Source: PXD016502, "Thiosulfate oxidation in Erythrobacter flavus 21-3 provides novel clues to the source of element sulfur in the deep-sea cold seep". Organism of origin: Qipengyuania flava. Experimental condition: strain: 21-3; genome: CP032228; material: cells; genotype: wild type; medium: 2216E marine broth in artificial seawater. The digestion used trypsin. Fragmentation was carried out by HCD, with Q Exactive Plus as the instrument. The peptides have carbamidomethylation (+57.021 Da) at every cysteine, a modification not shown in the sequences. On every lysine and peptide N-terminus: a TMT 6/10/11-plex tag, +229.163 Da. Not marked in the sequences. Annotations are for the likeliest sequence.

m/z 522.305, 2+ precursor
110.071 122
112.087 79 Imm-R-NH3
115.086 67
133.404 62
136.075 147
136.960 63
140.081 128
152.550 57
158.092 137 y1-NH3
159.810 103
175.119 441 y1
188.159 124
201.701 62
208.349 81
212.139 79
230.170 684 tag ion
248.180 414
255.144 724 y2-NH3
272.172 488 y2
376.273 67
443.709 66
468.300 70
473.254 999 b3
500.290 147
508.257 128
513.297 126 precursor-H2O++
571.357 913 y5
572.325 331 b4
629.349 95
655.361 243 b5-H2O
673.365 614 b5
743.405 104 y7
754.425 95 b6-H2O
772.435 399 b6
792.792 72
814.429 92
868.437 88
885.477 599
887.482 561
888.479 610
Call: AGDVTVPR, 0.99
Modifications: only the fixed ones
Calculated mass: 1042.5974 Da
Cleavages seen: 6 of 7
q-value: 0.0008
From protein: Ribosome maturation factor RimP (rimP, A0A5P6NE27)
Residues: 142-149
Measured neutral mass: 1042.595 Da
Order not fixed by the main ion series: G2-D3